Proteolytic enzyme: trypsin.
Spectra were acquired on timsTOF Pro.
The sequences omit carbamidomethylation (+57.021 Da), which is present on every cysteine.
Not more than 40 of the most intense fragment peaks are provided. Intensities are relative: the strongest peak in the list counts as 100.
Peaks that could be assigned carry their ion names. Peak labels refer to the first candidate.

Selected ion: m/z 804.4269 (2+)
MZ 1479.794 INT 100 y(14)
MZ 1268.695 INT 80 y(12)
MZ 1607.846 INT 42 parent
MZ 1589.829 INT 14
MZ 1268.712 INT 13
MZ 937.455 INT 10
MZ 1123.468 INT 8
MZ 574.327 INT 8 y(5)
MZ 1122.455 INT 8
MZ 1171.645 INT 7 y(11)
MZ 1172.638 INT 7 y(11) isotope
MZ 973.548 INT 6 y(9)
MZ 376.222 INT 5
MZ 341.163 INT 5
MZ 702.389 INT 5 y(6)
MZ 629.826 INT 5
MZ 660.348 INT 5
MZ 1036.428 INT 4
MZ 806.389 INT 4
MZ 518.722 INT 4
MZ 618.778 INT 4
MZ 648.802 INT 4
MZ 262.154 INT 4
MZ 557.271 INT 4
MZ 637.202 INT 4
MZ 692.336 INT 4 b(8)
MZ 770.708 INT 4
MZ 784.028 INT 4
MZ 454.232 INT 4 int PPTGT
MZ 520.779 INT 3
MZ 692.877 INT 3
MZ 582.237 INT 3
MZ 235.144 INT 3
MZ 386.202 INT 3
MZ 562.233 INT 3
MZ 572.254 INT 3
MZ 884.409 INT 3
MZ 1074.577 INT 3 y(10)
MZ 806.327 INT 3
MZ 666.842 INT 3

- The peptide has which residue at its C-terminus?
  R, arginine.

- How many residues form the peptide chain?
  16 residues long.

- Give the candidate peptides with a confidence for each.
  #1 GAPNPPTGTIQTQIGR [very strong]

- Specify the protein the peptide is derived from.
  Pseudouridine synthase (CCNA_00485, A0A0H3C4T0), residues 200 to 215.